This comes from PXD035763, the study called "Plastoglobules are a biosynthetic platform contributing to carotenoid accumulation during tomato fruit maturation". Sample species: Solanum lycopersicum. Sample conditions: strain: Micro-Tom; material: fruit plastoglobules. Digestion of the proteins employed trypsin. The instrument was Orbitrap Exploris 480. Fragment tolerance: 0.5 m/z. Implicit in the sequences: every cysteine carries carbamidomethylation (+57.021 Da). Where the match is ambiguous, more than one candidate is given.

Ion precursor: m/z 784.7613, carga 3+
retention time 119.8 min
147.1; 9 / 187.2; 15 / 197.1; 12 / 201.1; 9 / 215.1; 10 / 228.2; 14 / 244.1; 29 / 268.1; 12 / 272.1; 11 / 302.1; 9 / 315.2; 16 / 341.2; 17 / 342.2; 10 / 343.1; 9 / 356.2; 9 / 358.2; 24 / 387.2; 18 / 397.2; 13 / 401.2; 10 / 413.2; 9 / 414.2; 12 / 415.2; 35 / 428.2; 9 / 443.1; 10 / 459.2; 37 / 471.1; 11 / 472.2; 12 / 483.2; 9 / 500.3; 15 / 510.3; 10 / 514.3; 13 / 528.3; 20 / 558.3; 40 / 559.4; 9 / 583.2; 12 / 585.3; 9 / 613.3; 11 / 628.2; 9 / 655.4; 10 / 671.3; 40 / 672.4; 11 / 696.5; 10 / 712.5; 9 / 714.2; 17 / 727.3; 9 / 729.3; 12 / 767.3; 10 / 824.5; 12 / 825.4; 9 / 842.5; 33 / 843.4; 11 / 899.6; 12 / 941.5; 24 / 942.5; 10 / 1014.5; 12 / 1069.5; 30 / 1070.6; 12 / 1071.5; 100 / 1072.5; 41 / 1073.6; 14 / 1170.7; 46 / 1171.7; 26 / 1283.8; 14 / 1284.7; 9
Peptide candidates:
#1 LTAEIGEQVQIVGDDLLVTNPK: 99%
Elemental formula: C103H174N26O36; Theoretical neutral mass: 2351.2584 Da; Precursor mass error: +1.6 ppm; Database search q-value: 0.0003; Measured neutral mass: 2351.262 Da; Order not shown by the fragments: L1-T2, A3-E4, D15-L16
Assigned peaks:
147.1  y1
244.1  y2
358.2  y3
459.2  y4
558.3  y5
671.3  y6
899.6  y8
1014.5  y9
1071.5  y10
1170.7  y11
1283.8  y12
215.1  b2
415.2  b4
528.3  b5
585.3  b6
714.2  b7
842.5  b8
941.5  b9
1069.5  b10
727.3  b14^2
197.1  b2-H2O
268.1  b3-H2O
397.2  b4-H2O
510.3  b5-H2O
824.5  b8-H2O
187.2  a2
387.2  a4
500.3  a5
559.4  y5+i
672.4  y6+i
843.4  b8+i
942.5  b9+i
1070.6  b10+i
1072.5  y10+i
1171.7  y11+i
1284.7  y12+i